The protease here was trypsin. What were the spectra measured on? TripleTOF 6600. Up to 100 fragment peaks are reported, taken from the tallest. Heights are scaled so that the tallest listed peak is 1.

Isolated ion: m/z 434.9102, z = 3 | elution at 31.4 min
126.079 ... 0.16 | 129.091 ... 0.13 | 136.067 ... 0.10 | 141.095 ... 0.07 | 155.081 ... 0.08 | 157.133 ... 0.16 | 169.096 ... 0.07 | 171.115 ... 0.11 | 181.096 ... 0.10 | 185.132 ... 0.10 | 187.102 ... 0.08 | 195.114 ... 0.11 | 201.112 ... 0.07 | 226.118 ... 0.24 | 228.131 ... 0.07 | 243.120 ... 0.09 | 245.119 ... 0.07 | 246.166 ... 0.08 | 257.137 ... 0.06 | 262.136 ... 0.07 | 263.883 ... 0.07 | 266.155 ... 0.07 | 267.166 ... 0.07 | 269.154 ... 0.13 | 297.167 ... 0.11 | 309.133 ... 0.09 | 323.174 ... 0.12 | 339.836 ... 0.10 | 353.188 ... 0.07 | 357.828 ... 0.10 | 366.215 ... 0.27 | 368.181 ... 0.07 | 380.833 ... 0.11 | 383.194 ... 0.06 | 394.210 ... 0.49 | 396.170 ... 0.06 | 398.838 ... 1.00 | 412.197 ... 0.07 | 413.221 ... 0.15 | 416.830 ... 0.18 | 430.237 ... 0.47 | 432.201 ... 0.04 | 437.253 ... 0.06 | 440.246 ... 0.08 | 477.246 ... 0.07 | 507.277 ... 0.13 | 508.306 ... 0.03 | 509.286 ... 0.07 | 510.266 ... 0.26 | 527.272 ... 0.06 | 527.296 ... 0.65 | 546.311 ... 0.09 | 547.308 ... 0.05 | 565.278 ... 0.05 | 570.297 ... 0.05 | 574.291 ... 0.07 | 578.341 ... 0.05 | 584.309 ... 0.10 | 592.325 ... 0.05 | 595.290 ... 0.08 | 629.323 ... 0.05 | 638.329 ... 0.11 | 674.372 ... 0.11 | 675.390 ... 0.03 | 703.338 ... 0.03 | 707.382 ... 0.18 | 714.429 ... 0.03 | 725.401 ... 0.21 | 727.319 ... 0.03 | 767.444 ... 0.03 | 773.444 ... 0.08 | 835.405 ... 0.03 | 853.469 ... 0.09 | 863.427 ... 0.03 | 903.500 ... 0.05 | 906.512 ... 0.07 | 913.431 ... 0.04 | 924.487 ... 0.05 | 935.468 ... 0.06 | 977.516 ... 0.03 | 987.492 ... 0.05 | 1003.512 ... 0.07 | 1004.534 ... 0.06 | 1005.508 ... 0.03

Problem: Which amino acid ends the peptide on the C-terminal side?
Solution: S, that is, serine.

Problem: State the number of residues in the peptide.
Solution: Residue count: 14.

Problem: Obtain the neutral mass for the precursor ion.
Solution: It is 1301.709 Da, since (m/z − 1.00728) × 3 gives that value.

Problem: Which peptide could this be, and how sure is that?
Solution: IAPPAGAPTPPARS
Match confidence: 99%
Competing matches: -

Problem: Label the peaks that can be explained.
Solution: y4 (430.24), y5 (527.30), y7 (725.40), y9 (853.47), y10 (924.49), b2 (185.13), b7 (578.34), b8 (675.39), y4-17 (413.22), y5-18 (509.29), y5-17 (510.27), y7-18 (707.38), y11-18 (1003.51), y11-17 (1004.53), a2 (157.13), int(PPAG) (323.17), int(PPAGA) (394.21)

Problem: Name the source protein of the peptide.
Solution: Ascorbate-specific PTS system EIIC component (Cgl3036, Q8NLB2), residues 500 to 513.

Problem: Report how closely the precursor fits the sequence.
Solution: m/z (calc) = 434.9103; error = -0.3 ppm.

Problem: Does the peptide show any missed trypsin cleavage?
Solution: Missed after R13; count 1.

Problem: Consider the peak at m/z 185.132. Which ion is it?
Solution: mz=185.132; ion=b2; description=the first 2 residues (IA), charge 1+